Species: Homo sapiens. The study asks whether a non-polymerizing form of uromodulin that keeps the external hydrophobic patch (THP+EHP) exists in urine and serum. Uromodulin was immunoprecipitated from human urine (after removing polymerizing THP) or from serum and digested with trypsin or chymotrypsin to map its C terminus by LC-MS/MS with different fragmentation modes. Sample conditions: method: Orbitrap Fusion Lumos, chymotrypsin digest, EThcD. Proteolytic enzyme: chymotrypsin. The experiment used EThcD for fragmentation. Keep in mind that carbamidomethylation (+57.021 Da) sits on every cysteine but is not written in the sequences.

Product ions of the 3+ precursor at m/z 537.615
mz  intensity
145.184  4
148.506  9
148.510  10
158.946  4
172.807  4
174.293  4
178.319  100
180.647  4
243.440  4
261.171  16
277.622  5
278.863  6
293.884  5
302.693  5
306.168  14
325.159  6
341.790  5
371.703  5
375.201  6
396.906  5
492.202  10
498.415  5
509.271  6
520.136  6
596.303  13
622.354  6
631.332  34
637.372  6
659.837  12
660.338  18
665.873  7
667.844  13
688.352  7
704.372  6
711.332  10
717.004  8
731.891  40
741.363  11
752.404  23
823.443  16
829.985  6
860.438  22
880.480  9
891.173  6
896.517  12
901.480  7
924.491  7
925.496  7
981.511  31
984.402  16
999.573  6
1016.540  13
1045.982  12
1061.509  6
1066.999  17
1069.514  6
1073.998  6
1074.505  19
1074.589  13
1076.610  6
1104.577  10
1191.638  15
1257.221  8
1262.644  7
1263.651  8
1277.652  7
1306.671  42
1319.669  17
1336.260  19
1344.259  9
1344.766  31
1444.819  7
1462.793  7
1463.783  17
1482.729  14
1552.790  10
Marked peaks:
y6 704.37
y12 1277.65
y13^2+ 667.84
z2 306.17
z5 631.33
z6 688.35
z8 860.44
z9 1016.54
z13^2+ 659.84
z14^2+ 741.36
c5 509.27
c6 596.30
c7 752.40
c8 823.44
c9 924.49
c10 981.51
c12 1191.64
c13 1306.67
c14^2+ 731.89
z10+H 1104.58
z12+H 1262.64
z13+H 1319.67
z14+H 1482.73
z13^2+ isotope 660.34
c9 isotope 925.50
z12+H isotope 1263.65
Candidate peptides:
1. IYGASSRATGIPDRF	99%
Modified residues: none | Elemental formula: C71H111N21O22 | Explained intensity: 44% | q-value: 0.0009 | Protein: Immunoglobulin kappa variable 3-20 (IGKV3-20, P01619) | Location: 69-83 | Observed mass: 1609.823 Da | Order taken from the database: A4-S5, I11-P12